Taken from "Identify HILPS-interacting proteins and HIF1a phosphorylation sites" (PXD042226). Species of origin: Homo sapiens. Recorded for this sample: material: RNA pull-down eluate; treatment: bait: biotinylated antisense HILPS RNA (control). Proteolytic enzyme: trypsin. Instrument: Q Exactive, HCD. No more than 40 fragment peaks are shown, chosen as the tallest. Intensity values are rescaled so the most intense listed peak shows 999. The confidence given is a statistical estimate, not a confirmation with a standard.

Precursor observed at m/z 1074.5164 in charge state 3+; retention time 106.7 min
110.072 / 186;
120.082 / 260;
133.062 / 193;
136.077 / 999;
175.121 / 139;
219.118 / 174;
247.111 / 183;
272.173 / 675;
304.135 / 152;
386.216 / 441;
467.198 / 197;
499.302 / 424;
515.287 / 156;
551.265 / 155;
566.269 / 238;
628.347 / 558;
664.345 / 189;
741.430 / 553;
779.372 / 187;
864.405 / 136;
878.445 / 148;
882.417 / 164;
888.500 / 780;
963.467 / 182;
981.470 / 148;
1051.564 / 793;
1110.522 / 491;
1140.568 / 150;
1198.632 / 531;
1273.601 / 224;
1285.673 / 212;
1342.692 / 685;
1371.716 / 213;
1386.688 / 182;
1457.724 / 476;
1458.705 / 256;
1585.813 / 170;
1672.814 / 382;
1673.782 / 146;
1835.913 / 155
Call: M[Oxidation]VGYVSAGTVEYLYSQDGSFYFLELNPR, very high, 99%
Bond coverage: 22 of 27
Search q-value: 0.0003
From protein: Acetyl-CoA carboxylase 1 (ACACA, Q13085)
Position in protein: 414-441
Taxon: Homo sapiens
Explained peaks: 136.08 imm Y, 1051.56 y8, 888.50 y7, 1342.69 y11, 272.17 y2, 628.35 y5, 741.43 y6, 1198.63 y9, 1110.52 b11, 1457.72 y12, 386.22 y3, 499.30 y4, 1672.81 y14, 120.08 imm F, 566.27 b5, 1273.60 b12, 1285.67 y10, 467.20 b4, 247.11 b2, 1386.69 b13, 963.47 b10-H2O, 219.12 a2, 882.42 b9, 304.14 b3, 981.47 b10, 175.12 y1, 864.41 b9-H2O